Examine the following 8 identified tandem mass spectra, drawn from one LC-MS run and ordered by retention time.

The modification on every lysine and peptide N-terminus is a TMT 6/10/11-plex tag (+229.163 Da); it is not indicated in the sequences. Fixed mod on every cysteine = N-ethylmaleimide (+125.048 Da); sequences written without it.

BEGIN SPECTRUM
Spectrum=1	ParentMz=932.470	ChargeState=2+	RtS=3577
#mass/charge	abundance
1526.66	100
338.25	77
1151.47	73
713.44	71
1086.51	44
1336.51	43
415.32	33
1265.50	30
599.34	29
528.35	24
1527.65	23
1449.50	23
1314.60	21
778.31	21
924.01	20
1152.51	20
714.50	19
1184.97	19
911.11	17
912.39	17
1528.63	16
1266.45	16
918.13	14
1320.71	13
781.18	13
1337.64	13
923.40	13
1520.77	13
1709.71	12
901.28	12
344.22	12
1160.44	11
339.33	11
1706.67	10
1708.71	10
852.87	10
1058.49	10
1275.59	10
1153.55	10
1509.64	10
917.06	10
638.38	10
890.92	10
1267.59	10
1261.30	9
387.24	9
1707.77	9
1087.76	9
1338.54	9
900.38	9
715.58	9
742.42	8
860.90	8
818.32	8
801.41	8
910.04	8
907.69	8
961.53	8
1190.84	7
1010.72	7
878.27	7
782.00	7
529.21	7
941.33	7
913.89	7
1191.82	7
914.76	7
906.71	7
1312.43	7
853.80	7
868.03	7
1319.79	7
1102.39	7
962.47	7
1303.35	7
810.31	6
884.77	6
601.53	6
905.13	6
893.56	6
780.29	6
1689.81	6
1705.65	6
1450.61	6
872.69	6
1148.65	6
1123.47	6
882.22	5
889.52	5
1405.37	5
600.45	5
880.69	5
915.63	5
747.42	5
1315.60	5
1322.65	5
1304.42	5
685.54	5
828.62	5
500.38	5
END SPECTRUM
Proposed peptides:
#1 NALANPLYCPDYR [0.99]
Organism: Mus musculus | Precursor neutral mass: 1862.925 Da
Matched peaks: 338.25 = y2; 344.22 = b1; 387.24 = a2; 415.32 = b2; 500.38 = a3; 528.35 = b3; 529.21 = b3 isotope; 599.34 = b4; 600.45 = b4 isotope; 713.44 = b5; 714.50 = b5 isotope; 778.31 = y5; 810.31 = b6; 941.33 = y6; 1086.51 = b8; 1151.47 = y8; 1152.51 = y8 isotope; 1265.50 = y9; 1266.45 = y9 isotope; 1314.60 = b9; 1315.60 = b9 isotope; 1336.51 = y10; 1337.64 = y10 isotope; 1449.50 = y11; 1450.61 = y11 isotope; 1509.64 = b11-NH3; 1520.77 = y12; 1526.66 = b11; 1527.65 = b11 isotope; 1689.81 = b12

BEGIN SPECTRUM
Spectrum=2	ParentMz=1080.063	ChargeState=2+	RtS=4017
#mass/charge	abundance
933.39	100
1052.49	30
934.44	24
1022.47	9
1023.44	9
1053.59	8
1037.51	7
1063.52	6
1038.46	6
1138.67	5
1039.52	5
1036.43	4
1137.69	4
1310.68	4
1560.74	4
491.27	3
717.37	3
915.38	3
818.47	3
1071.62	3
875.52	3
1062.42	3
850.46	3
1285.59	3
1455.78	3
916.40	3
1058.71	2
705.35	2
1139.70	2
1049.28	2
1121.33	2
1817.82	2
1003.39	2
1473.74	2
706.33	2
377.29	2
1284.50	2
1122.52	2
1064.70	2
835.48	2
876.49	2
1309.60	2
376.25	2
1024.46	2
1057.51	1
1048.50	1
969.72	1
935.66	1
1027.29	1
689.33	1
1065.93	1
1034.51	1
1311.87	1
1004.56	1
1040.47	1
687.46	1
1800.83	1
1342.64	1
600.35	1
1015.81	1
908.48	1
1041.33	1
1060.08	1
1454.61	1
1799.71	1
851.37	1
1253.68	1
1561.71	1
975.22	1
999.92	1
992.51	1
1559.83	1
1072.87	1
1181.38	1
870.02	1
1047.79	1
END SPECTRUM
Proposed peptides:
#1 IQESYGDVYGICTK [0.90]
Organism: Mus musculus | Precursor neutral mass: 2158.111 Da
Matched peaks: 705.35 = y3; 818.47 = y4; 850.46 = b5; 851.37 = b5 isotope; 875.52 = y5; 876.49 = y5 isotope; 1022.47 = b7; 1137.69 = y7; 1455.78 = y10-NH3

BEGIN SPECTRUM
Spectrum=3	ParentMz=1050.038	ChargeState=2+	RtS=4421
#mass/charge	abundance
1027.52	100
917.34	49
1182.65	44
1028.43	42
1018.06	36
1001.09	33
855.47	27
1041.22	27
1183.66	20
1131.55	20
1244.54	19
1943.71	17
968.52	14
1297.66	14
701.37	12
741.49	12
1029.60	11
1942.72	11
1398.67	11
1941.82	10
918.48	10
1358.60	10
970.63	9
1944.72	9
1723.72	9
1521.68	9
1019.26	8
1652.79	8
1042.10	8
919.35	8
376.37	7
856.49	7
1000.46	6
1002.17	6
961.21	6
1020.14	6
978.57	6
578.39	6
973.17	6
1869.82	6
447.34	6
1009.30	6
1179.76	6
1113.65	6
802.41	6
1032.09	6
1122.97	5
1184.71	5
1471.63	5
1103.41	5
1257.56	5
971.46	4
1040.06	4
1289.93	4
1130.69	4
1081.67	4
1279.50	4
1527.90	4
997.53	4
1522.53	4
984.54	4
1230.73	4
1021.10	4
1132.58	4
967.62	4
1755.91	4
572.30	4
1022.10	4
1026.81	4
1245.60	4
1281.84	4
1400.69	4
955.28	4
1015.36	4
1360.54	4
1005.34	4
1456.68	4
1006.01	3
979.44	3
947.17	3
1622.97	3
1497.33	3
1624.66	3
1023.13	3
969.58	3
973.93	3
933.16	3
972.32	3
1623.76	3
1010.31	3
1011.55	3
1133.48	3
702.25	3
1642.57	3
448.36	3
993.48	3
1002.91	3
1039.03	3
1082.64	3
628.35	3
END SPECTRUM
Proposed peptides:
#1 NCETDTLINYMAK [0.99]
Organism: Mus musculus | Precursor neutral mass: 2098.061 Da
Matched peaks: 376.37 = y1; 447.34 = y2; 572.30 = b2; 578.39 = y3; 701.37 = b3; 702.25 = b3 isotope; 741.49 = y4; 802.41 = b4; 855.47 = y5; 856.49 = y5 isotope; 917.34 = b5; 918.48 = b5 isotope; 968.52 = y6; 969.58 = y6 isotope; 1000.46 = b6-H2O; 1041.22 = parent-H2O++; 1081.67 = y7; 1082.64 = y7 isotope; 1131.55 = b7; 1132.58 = b7 isotope; 1182.65 = y8; 1183.66 = y8 isotope; 1244.54 = b8; 1245.60 = b8 isotope; 1297.66 = y9; 1358.60 = b9; 1398.67 = y10; 1521.68 = b10; 1522.53 = b10 isotope; 1527.90 = y11; 1652.79 = b11; 1723.72 = b12; 1755.91 = y12

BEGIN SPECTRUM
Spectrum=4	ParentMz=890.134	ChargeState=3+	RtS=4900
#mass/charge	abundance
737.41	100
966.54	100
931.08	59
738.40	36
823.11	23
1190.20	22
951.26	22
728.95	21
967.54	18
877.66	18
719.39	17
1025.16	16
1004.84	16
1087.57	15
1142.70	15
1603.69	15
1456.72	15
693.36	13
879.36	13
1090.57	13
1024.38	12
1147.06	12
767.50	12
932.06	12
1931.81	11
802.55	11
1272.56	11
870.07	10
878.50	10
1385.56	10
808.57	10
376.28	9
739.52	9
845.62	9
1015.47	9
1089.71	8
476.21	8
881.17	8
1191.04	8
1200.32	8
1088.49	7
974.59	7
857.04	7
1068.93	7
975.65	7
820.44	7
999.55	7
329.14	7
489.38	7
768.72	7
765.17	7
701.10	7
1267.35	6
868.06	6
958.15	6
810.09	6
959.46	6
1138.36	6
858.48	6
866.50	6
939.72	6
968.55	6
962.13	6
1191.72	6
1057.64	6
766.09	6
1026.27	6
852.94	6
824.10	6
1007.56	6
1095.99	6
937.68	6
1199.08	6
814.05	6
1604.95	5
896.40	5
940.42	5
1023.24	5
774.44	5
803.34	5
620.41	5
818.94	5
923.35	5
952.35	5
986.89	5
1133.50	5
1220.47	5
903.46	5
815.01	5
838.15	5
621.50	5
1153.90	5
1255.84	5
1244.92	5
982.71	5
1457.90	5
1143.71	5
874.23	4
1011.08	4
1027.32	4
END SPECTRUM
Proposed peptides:
#1 AENETEALGQLAFQEAPPGTLPR [0.99]
Organism: Mus musculus | Precursor neutral mass: 2667.380 Da
Matched peaks: 693.36 = b11++; 719.39 = y7-H2O; 728.95 = b12++; 737.41 = y7; 738.40 = y7 isotope; 774.44 = b5; 802.55 = b13++; 808.57 = y8; 866.50 = b14++; 903.46 = b6; 931.08 = b15++; 966.54 = b16++; 1015.47 = b17++; 1087.57 = b8; 1088.49 = b8 isotope; 1133.50 = b20-H2O++; 1142.70 = b20++; 1190.20 = b21-H2O++; 1199.08 = b21++; 1272.56 = b10; 1385.56 = b11; 1456.72 = b12; 1457.90 = b12 isotope; 1603.69 = b13; 1931.81 = b16

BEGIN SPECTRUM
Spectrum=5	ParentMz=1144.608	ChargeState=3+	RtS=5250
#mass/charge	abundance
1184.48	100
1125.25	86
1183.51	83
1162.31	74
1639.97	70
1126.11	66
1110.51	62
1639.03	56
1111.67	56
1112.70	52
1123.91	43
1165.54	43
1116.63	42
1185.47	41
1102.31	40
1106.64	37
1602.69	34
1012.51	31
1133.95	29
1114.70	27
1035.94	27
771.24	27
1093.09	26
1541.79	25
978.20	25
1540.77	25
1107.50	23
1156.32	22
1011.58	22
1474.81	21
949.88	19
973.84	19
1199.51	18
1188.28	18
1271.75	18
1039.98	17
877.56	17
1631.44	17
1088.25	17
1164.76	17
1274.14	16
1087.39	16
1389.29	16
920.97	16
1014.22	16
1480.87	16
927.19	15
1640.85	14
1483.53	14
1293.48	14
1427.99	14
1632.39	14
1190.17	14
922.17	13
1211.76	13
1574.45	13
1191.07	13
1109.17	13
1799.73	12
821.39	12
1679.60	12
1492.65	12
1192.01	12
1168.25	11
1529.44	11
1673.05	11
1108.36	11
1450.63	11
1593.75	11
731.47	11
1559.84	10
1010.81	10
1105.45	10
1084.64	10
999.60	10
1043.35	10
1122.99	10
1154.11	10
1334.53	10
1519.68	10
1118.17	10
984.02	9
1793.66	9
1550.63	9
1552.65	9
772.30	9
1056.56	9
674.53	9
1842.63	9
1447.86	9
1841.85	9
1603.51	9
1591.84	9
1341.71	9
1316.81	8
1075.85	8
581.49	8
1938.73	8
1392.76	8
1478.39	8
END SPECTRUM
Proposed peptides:
#1 GYENGNFVGPTIISNVKPSMTCYK [0.90]
Organism: Mus musculus | Precursor neutral mass: 3430.802 Da
Matched peaks: 877.56 = y10++; 920.97 = y11++; 999.60 = y5; 1011.58 = b7; 1084.64 = y14++; 1110.51 = b8; 1125.25 = b17++; 1183.51 = y7; 1341.71 = y19++; 1540.77 = y8; 1541.79 = y8 isotope; 1591.84 = b13; 1639.97 = y9; 1640.85 = y9 isotope

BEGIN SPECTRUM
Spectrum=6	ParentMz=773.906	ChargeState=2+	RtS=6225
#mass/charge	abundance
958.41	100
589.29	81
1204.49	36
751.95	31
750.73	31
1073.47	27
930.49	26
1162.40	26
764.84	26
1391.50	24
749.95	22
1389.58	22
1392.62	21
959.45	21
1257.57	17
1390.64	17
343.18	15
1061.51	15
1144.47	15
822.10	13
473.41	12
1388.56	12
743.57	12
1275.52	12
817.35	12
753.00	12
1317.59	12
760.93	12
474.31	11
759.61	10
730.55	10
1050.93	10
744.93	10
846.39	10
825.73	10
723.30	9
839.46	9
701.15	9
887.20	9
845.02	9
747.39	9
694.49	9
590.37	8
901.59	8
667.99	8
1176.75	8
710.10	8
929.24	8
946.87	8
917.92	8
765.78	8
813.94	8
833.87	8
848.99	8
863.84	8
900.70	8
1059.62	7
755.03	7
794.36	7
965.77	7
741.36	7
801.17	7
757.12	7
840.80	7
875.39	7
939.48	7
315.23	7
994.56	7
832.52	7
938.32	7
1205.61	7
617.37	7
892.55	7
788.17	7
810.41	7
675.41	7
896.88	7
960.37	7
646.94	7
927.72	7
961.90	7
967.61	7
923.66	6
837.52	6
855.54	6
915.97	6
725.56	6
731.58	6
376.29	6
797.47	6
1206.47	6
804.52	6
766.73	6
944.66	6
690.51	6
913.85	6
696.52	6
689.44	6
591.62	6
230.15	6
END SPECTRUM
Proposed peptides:
#1 LMDCIMTLPR [0.99]
Organism: Mus musculus | Precursor neutral mass: 1545.797 Da
Matched peaks: 315.23 = a1; 343.18 = b1; 589.29 = b3; 590.37 = b3 isotope; 617.37 = y5; 764.84 = parent-H2O++; 817.35 = b4; 930.49 = b5; 958.41 = y7; 959.45 = y7 isotope; 1061.51 = b6; 1073.47 = y8; 1144.47 = b7-H2O; 1162.40 = b7; 1204.49 = y9; 1205.61 = y9 isotope; 1257.57 = b8-H2O; 1275.52 = b8

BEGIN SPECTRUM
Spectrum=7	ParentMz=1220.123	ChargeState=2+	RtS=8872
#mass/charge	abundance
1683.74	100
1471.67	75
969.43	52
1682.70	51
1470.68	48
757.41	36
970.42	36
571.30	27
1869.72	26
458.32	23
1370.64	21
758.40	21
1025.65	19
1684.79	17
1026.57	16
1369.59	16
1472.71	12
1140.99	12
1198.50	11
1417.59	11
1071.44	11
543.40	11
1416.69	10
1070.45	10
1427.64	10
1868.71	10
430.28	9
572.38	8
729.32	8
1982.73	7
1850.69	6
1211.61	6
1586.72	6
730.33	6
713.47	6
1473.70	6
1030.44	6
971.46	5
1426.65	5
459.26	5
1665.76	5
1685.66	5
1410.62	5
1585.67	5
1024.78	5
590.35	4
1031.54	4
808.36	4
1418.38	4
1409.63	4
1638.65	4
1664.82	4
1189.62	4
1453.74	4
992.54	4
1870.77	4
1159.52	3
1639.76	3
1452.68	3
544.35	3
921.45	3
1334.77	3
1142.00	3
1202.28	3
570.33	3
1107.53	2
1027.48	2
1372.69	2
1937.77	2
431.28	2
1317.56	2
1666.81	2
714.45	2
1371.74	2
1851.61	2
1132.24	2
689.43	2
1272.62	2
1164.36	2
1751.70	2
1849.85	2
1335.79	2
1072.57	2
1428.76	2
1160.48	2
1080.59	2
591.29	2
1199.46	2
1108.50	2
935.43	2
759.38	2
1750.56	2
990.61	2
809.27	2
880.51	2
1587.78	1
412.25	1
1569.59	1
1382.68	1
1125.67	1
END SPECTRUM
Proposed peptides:
#1 CIWPDTPLECIVSLGTGR [0.99]
Organism: Mus musculus | Precursor neutral mass: 2438.231 Da
Matched peaks: 430.28 = a1; 458.32 = b1; 459.26 = b1 isotope; 543.40 = a2; 571.30 = b2; 572.38 = b2 isotope; 590.35 = y6; 591.29 = y6 isotope; 729.32 = a3; 757.41 = b3; 758.40 = b3 isotope; 969.43 = b5; 970.42 = b5 isotope; 1030.44 = y9; 1031.54 = y9 isotope; 1070.45 = b6; 1159.52 = y10; 1160.48 = y10 isotope; 1369.59 = y12; 1409.63 = b9; 1452.68 = y13-H2O; 1453.74 = y13-NH3; 1470.68 = y13; 1585.67 = y14; 1664.82 = y15-H2O; 1665.76 = y15-NH3; 1666.81 = y15-NH3 isotope; 1682.70 = y15; 1849.85 = b12; 1868.71 = y16

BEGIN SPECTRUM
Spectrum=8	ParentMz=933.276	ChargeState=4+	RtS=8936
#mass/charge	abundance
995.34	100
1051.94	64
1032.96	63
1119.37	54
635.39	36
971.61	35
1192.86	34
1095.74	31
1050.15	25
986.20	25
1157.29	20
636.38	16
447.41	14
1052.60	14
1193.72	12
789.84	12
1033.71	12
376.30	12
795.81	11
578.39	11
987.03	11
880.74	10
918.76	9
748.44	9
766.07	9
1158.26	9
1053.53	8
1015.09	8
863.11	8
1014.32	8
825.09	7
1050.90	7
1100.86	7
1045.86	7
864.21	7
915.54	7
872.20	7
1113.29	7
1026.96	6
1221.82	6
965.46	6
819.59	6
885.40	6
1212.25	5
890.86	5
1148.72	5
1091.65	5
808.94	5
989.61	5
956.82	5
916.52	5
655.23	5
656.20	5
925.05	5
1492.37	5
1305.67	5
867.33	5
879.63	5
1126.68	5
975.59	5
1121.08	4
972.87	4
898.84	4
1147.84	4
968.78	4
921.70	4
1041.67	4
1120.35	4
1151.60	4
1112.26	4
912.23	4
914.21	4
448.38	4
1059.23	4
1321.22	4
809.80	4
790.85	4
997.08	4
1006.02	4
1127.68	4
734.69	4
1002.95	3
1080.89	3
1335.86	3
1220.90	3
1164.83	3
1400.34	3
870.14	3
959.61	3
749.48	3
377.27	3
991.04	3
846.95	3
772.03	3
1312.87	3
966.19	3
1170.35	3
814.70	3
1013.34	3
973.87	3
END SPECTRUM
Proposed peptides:
#1 NSISVPIASTSDKVLGATLAGCELALGMAK [0.99]
Organism: Mus musculus | Precursor neutral mass: 3729.075 Da
Matched peaks: 376.30 = y1; 377.27 = y1 isotope; 447.41 = y2; 448.38 = y2 isotope; 578.39 = y3; 635.39 = y4; 636.38 = y4 isotope; 748.44 = y5; 749.48 = y5 isotope; 766.07 = y12++; 819.59 = y6; 880.74 = y15++; 915.54 = y7-NH3; 916.52 = y7-NH3 isotope; 986.20 = b15++; 1050.15 = b17++; 1157.29 = b19++; 1192.86 = b20++

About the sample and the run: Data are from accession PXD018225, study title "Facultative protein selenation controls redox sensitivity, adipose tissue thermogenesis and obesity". Taxonomy: Mus musculus. Cleaved with trypsin. Tandem mass spectra were obtained on LTQ Orbitrap Velos by means of CID fragmentation. Fragment m/z values are accurate only to about 0.5.